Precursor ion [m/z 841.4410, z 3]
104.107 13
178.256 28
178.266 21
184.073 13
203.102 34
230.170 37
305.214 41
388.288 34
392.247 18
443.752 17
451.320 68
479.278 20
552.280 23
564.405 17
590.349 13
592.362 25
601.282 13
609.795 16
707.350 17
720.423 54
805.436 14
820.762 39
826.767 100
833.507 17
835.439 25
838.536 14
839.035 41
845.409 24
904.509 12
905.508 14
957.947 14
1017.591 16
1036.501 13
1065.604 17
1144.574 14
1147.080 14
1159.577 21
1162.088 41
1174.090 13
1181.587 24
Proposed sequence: (tmtpro)-SSIQITGALEDQMNQLK(tmtpro) with a calcium ion in place of two protons (+37.947 Da); the site is not settled (90%)
Source protein: Alpha-actinin-2 (Actn2, Q9JI91) | Position in protein: 663-679 | Precursor neutral mass: 2521.301 Da
Peaks accounted for: y(1) at 451.32; b(4) at 720.42; tag ion at 305.21; p-H2O(3+) at 835.44; b(3) at 592.36; y(12)(2+) at 845.41; b(2) at 479.28; b(1) at 392.25; y(2) at 564.41; b(5) at 833.51; y(6) at 1065.60; y(7)(2+) at 609.80; y(7)-NH3(2+) at 601.28

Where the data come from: Taxon: Mus musculus. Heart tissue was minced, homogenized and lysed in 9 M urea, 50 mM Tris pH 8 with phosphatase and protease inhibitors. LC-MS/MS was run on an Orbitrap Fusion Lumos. Sample conditions: material: heart. Digest: trypsin. Run on Orbitrap Fusion Lumos, fragmented with HCD.